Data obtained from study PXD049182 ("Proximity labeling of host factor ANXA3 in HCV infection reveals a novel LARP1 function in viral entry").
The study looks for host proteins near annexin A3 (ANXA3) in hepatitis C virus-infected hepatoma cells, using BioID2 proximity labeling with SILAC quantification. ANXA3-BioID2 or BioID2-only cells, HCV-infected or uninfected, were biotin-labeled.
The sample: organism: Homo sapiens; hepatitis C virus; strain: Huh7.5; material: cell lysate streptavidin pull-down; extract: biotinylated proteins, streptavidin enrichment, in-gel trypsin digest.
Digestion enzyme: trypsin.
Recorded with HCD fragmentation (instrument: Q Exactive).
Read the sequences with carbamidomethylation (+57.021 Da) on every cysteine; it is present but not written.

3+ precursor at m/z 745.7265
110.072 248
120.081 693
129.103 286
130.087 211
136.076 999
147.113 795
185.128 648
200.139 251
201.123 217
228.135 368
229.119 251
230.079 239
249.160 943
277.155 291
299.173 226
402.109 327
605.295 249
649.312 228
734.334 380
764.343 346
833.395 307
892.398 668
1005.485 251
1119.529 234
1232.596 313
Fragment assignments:
m/z 185.128: y1
m/z 649.312: y5
m/z 764.343: y6
m/z 892.398: y7
m/z 1005.485: y8
m/z 1119.529: y9
m/z 1232.596: y10
m/z 277.155: b2
m/z 249.160: a2
m/z 200.139: internal-NL-CO
m/z 228.135: internal-NL
m/z 230.079: internal-DN
m/z 120.081: imm F
m/z 136.076: imm Y
First choice: IYLTADNLVLNLQDESFTR(+10) - 90%
Modifications: a heavy SILAC label on R19
Molecular formula: C93[13C]6H157N21[15N]4O33
Explained intensity: 65%
Backbone bonds with an ion: 8 of 18
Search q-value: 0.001
Protein: Prohibitin-2 (PHB2, Q99623)
Location: 271-289
Precursor neutral mass: 2234.158 Da
Order taken from the database: I1-Y2, L3-V9, E15-T18